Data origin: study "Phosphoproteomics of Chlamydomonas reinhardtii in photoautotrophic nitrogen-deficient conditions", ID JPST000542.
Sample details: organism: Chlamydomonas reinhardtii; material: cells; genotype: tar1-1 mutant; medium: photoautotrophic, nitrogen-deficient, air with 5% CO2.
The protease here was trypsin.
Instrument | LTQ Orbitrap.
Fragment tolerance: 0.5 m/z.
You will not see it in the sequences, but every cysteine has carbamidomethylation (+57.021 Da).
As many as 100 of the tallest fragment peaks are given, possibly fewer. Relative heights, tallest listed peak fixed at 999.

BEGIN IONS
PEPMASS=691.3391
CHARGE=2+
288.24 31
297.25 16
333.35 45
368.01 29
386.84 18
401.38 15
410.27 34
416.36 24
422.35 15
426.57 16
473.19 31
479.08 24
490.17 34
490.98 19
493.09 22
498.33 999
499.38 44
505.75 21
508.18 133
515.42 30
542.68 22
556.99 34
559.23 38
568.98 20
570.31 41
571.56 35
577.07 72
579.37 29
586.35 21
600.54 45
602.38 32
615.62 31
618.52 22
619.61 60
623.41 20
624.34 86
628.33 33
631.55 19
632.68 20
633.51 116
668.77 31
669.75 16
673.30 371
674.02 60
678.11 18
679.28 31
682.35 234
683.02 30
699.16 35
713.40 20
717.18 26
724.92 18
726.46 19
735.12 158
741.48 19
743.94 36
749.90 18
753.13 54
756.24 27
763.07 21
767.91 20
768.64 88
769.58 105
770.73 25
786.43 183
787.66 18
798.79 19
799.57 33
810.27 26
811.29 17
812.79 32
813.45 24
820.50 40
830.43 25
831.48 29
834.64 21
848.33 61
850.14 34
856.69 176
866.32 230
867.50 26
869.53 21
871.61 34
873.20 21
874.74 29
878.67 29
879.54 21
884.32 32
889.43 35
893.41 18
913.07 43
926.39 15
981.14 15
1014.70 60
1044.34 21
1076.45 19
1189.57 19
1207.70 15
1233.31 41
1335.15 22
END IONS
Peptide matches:
1) EAS(ph)GTSSALPLLR: 0.98
Chemical formula: C55H97N16O23P
Calculated mass: 1380.6650 Da
Observed mass: 1380.664 Da
Fragment annotation: 288.24: y2; 498.33: y4; 499.38: y4 iso1; 508.18: b5-H2O; 515.42: b6-H3PO4; 602.38: b7-H3PO4; 673.30: b8-H3PO4; 769.58: y7; 770.73: y7 iso1; 786.43: b9-H3PO4; 856.69: y8; 866.32: b9-H2O; 867.50: b9-H2O iso1; 884.32: b9; 1014.70: y10